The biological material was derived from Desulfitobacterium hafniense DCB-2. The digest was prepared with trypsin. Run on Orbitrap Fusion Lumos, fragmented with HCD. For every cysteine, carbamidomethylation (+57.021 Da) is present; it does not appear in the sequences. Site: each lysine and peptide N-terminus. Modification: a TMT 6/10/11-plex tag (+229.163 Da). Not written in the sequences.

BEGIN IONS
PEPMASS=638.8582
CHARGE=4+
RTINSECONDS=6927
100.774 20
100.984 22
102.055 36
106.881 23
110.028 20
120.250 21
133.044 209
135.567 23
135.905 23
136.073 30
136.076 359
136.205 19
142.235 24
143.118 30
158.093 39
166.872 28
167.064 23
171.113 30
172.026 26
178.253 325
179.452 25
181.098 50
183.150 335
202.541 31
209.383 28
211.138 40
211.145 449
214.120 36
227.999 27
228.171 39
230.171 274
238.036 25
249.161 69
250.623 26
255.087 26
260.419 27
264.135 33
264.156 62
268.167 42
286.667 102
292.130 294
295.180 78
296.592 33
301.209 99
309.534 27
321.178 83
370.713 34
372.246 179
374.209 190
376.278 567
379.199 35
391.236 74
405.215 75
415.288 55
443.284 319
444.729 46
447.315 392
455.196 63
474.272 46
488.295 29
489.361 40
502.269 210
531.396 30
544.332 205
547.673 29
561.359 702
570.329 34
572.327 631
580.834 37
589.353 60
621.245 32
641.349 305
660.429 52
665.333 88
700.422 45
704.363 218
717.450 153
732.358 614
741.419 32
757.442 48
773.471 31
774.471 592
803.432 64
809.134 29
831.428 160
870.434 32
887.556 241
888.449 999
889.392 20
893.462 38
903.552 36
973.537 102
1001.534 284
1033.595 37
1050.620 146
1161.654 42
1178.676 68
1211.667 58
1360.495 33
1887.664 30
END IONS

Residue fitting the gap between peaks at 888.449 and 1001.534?
The match is leucine or isoleucine (L/I): gap 113.085, residue mass 113.084.

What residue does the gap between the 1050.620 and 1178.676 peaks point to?
The separation is 128.056, consistent with glutamine (Q) at residue mass 128.059.

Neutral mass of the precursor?
2551.404 Da [(m/z − 1.00728) × 4].

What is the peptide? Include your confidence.
AAAECVGLPLYQYLGGVNAK [0.99]

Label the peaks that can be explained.
376.28	y1
447.32	y2
561.36	y3
660.43	y4
717.45	y5
774.47	y6
887.56	y7
1050.62	y8
1178.68	y9
301.21	b1
372.25	b2
443.28	b3
572.33	b4
732.36	b5
831.43	b6
888.45	b7
1001.53	b8
1211.67	b10
544.33	y3-17
700.42	y5-17
757.44	y6-17
1033.60	y8-17
1161.65	y9-17
870.43	b7-18
415.29	a3
704.36	a5
803.43	a6
973.54	a8
143.12	int GL-28
171.11	int GL
183.15	int LP-28
211.15	int LP
214.12	int VN
264.14	int YQ-28
268.17	int GLP
292.13	int YQ
374.21	int PLY
405.22	int LYQ
455.20	int YQY
502.27	int PLYQ
665.33	int PLYQY
102.06	imm(E)
133.04	imm(C(cam))
136.08	imm(Y)
230.17	whole tag

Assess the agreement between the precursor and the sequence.
The theoretical value, m/z 638.8541, yields a relative error of +6.4 ppm.

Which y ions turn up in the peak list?
y1, y2, y3, y4, y5, y6, y7, y8 and y9.

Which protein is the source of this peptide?
Enolase 2 (eno2, Q24MW5), residues 121 to 140.